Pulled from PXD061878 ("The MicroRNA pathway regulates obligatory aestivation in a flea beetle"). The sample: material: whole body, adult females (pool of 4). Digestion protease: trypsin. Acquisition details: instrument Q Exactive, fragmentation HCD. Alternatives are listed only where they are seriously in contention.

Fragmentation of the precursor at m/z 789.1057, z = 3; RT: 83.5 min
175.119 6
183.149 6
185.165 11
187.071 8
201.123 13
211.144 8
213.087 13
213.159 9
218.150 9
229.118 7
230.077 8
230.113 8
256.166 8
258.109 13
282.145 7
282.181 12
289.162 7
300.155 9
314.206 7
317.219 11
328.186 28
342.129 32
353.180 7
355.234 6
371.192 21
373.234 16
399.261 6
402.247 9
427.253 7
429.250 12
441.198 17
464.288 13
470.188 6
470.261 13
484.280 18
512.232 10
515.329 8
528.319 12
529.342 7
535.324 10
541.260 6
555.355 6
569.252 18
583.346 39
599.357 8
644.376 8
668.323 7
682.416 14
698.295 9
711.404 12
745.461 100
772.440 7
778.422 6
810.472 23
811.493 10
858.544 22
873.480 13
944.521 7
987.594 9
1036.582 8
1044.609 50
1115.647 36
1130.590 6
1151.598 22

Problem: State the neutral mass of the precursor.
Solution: 2364.295 Da; that is (m/z − 1.00728) times 3.

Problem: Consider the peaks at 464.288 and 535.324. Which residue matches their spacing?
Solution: Gap of 71.036 observed, consistent with residue mass 71.037 for alanine (A).

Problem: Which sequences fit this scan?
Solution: VLDVGVVGAPDEVAGELPLAFVAK [high, 99%]

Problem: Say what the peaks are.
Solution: y2 218.150, y3 317.219, y4 464.288, y5 535.324, y7 745.461, y7++ 373.234, y8 858.544, y9 987.594, y10 1044.609, y11 1115.647, y15++ 778.422, b2 213.159, b3 328.186, b4 427.253, b5 484.280, b6 583.346, b7 682.416, b9 810.472, b12 1151.598, y2-NH3 201.123, a2 185.165, a4 399.261, a6 555.355, LP-CO internal 183.149, GE internal 187.071, LP internal 211.144, PD internal 213.087, VGV internal 256.166, AGE internal 258.109, PLA internal 282.181, PDE internal 342.129, VGVV internal 355.234, PLAF internal 429.250, PDEV internal 441.198, PDEVA internal 512.232, PLAFV internal 528.319, PLAFVA internal 599.357
Further peaks fit a co-eluting peptide: EVAAFAQFGSDLDAATQQLLNR [z=3] - y1 175.119, b2 229.118, y2 289.162, b3 300.155, b4 371.192, y3 402.247, y4 515.329